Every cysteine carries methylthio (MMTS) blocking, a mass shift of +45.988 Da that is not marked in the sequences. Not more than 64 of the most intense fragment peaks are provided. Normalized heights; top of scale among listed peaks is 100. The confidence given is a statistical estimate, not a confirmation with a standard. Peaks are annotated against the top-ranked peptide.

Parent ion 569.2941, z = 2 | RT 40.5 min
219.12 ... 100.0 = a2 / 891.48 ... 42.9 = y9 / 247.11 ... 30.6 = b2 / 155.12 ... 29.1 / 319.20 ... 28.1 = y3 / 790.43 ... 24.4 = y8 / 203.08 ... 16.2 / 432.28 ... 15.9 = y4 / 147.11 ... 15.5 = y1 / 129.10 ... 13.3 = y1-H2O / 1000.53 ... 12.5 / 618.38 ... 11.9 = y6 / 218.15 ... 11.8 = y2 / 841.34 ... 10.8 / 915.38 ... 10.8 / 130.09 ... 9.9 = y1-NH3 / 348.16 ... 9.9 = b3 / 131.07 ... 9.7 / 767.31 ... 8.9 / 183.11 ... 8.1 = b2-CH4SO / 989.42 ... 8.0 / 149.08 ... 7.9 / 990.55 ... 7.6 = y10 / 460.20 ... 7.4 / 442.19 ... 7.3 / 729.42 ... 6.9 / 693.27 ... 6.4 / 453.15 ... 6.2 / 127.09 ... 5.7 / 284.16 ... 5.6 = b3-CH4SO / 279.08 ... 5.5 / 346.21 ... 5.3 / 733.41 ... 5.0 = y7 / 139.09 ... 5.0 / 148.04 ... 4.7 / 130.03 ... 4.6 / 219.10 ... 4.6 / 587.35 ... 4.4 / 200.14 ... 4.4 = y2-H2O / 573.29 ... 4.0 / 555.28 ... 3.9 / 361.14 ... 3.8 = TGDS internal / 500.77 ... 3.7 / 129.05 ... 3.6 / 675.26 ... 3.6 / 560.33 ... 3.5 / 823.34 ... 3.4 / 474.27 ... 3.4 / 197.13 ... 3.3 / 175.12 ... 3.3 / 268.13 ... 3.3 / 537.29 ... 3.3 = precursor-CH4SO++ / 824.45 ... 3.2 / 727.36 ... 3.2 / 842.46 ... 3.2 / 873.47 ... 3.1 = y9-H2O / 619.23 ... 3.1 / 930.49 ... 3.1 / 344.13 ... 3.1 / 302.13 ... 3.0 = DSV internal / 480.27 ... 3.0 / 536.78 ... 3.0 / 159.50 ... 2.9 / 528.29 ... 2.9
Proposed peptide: M[Oxidation]VTGDSVITAK
Confidence in the match: 99%
Calculated monoisotopic mass: 1136.5747 Da; Precursor error: -0.9 ppm; Cleavages seen: 9 of 10; Protein: Calcium-transporting ATPase (AXG93_4492s1310, A0A176W5D5); Species: Marchantia polymorpha; Observed mass: 1136.574 Da

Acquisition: Taxonomy: Marchantia polymorpha. Proteolysis: trypsin. Instrument: Orbitrap Exploris 480; fragmentation: HCD.